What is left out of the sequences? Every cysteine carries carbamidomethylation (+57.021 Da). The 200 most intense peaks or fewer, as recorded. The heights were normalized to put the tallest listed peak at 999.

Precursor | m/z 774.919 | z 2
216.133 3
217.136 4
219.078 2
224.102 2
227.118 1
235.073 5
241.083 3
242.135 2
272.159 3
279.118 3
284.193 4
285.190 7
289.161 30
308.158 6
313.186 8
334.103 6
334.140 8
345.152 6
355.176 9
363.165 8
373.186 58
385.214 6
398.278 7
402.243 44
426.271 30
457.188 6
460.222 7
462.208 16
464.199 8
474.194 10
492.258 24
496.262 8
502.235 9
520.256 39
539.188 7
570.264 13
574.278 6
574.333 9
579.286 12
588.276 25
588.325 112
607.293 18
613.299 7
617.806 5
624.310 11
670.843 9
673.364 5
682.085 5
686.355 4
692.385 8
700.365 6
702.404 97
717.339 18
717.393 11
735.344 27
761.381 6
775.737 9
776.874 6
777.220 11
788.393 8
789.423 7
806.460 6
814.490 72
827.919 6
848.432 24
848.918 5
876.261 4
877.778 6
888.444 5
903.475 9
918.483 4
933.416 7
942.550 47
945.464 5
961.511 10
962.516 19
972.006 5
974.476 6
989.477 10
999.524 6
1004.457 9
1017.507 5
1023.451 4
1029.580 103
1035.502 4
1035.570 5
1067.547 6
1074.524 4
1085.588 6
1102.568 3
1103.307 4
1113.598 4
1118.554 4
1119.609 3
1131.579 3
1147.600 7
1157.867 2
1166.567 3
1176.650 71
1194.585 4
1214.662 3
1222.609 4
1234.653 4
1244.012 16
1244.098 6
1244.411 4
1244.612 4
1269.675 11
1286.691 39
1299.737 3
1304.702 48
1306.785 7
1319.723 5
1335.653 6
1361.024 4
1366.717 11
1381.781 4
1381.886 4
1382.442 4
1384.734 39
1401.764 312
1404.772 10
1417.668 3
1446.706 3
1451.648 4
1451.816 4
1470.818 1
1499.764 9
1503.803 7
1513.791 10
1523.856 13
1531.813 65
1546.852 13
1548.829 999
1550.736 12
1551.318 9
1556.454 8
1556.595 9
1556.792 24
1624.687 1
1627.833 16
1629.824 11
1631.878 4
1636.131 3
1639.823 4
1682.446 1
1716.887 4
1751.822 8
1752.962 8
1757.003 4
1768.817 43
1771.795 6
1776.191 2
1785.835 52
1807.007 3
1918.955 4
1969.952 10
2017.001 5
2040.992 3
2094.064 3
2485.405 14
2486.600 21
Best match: FPQFSQILWIGGR
Probability: 99%
Other contenders: none
Mods: none
Molecular formula: C75H109N19O17
Calculated monoisotopic mass: 1547.8249 Da
Share of listed intensity explained: 66%
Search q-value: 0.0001
From protein: ATP-dependent RNA helicase DDX55 (Ddx55, Q6ZPL9)
Protein positions: 109-121
Taxon: Mus musculus
Precursor neutral mass: 1547.823 Da
Order taken from the database: G11-R13
Interpreted peaks: 217.136 (a2); 227.118 (b2-H2O); 289.161 (y3); 345.152 (internal QFS-H2O); 355.176 (b3-H2O); 363.165 (internal QFS); 373.186 (b3); 385.214 (y4-NH3); 402.243 (y4); 492.258 (a4); 520.256 (b4); 588.276 (internal PQFSQ); 588.325 (y5); 692.385 (y12-H2O^2); 717.339 (b6-H2O); 735.344 (b6); 814.490 (y7); 848.432 (b7); 942.550 (y8); 961.511 (b8); 1029.580 (y9); 1147.600 (b9); 1176.650 (y10); 1286.691 (y11-H2O); 1304.702 (y11); 1384.734 (y12-NH3); 1401.764 (y12); 1548.829 (parent)

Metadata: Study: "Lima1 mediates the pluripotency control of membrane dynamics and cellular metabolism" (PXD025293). Sample origin: Mus musculus. Digestion protease: trypsin. Acquisition instrument: timsTOF Pro. These are deconvoluted peaks, so an ion of higher charge, the precursor included, can appear at its 1+ m/z.